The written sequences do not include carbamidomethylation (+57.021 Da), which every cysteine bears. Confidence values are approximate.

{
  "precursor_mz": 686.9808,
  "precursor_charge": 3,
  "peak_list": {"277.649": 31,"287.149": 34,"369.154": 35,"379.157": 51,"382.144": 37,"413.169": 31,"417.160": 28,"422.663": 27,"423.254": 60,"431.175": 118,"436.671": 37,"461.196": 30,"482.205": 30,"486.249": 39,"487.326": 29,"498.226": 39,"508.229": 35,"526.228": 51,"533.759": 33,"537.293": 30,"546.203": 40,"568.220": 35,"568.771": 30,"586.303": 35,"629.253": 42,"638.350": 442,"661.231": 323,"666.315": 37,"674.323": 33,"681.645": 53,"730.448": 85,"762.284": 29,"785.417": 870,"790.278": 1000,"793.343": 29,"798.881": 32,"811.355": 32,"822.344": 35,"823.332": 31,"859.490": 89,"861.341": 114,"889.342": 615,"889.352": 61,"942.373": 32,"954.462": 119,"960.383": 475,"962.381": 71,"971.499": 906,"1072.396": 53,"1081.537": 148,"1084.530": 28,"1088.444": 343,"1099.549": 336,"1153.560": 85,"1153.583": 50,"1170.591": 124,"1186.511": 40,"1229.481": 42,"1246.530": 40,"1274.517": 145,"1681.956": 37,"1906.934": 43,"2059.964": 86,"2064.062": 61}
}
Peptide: GRDCGDEVAQWFTNYLK (confidence 99%)
Modifications: only the fixed ones
Error: -2.9 ppm
Intensity explained: 78%
Protein match: Mitochondrial amidoxime reducing component 2 (Mtarc2, Q922Q1)
Protein positions: 157-173
Taxon: Mus musculus
Precursor neutral mass: 2057.921 Da
Residues the ladder does not order: G1-G5, Y15-K17
Assignments: b7 (790.278), y7 (971.499), y6 (785.417), b8 (889.342), b9 (960.383), y5 (638.350), b10 (1088.444), y8 (1099.549), b6 (661.231), y8-18 (1081.537), b11 (1274.517), y9 (1170.591), y7-17 (954.462), y9-17 (1153.560), y3 (423.254), int. TNY (379.157), int. FTNY (526.228), b11-17^2 (629.253), a11 (1246.530), b5 (546.203), y7^2 (486.249), b8-17^2 (436.671), b9-18 (942.373), y4 (537.293), a7 (762.284)

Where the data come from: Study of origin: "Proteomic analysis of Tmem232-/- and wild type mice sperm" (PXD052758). Sample from Mus musculus. Experimental condition: material: sperm from caudal epididymis; time: 8 weeks old; multiplexed genotypes: Tmem232 knockout and wild type. The digesting enzyme was trypsin. Note that the instrument was timsTOF Pro. The peak lists were processed by MaxQuant, which moves fragments of known charge to their 1+ m/z.